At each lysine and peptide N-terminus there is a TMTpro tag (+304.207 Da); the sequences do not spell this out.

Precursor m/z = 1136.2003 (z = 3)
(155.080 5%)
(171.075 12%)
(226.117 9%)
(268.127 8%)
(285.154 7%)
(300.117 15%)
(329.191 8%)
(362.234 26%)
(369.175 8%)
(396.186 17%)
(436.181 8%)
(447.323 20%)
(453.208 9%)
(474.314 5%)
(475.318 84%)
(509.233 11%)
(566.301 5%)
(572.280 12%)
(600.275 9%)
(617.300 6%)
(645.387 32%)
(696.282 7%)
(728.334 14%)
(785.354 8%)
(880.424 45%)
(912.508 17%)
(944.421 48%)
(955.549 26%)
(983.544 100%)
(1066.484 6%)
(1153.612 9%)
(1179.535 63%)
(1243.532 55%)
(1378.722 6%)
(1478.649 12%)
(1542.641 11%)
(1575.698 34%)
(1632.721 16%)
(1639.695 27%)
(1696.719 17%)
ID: GLP[Oxidation]GPP[Oxidation]GAP[Oxidation]GPQGFQGPP[Oxidation]GEP[Oxidation]GEP[Oxidation]GGSGPM[Oxidation]GPR (25%); alternatively GLP[Oxidation]GPP[Oxidation]GAP[Oxidation]GPQGFQGPP[Oxidation]GEP[Oxidation]GEP[Oxidation]GGSGP[Oxidation]MGPR (5%)
Neutral mass: 3405.579 Da
Peak identities (best match): 329.191 = y3+ | 944.421 = y10+ | 1243.532 = y13+ | 1542.641 = y16+ | 1639.695 = y17+ | 1696.719 = y18+ | 362.234 = b1+ | 475.318 = b2+ | 645.387 = b4+ | 912.508 = b7+ | 983.544 = b8+ | 1153.612 = b10+ | 1378.722 = b12+ | 566.301 = y6-CH4SO+ | 880.424 = y10-CH4SO+ | 1066.484 = y12-CH4SO+ | 1179.535 = y13-CH4SO+ | 1478.649 = y16-CH4SO+ | 1575.698 = y17-CH4SO+ | 1632.721 = y18-CH4SO+ | 447.323 = a2+ | 955.549 = a8+ | 155.080 = GP internal | 171.075 = P[Oxidation]G internal | 226.117 = PQ internal | 268.127 = P[Oxidation]GP internal | 300.117 = P[Oxidation]GE internal | 396.186 = P[Oxidation]GPQ internal | 453.208 = P[Oxidation]GPQG internal | 509.233 = P[Oxidation]GPP[Oxidation]GA internal | 600.275 = P[Oxidation]GPQGF internal

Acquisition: The sample derives from Mus musculus. Sample details: strain: C57BL/6J; genotype: wild type; mixed in run: ages 6, 15, 24 and 30 months. The protease used was trypsin. Spectra from Orbitrap Fusion Lumos.